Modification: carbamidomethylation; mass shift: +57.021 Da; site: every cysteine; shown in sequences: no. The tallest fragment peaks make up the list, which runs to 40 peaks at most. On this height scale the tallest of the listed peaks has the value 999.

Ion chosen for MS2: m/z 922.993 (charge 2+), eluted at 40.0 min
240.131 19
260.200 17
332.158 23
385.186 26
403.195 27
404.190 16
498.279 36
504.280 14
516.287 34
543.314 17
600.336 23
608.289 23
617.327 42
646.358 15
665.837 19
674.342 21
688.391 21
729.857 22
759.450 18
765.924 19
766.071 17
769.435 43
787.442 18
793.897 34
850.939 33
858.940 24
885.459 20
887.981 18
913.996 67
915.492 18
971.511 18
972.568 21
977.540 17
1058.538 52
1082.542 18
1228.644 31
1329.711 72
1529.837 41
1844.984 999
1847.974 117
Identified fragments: {"y2 +IK": 260.200, "y9": 971.511, "y10 +S": 1058.538, "y12 +GL": 1228.644, "y13 +T": 1329.711, "y15 +SI": 1529.837, "b4": 403.195, "b5 +I": 516.287, "b6 +T": 617.327, "b7 +G": 674.342, "b8 +L": 787.442, "b4-H2O": 385.186, "b5-H2O": 498.279, "b8-H2O": 769.435, "a7": 646.358, "prec-H2O(2+)": 913.996, "internal PFS": 332.158}
Best match: APFSITGLSSGSHTIEIK
Estimated probability: 90%
Chemical formula: C82H133N21O27; From protein: SprB (sprB, A1E5U5); Peptide ends: one end was not made by the enzyme; Order not shown by the fragments: A1-F3, S10-E16, I17-K18

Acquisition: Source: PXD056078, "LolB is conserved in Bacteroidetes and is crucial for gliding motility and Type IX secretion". Biological source: Flavobacterium johnsoniae. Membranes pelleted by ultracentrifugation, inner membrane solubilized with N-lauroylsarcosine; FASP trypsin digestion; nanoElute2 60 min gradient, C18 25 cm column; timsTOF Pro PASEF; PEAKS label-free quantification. The protease used was trypsin. The measurements were made on timsTOF Pro.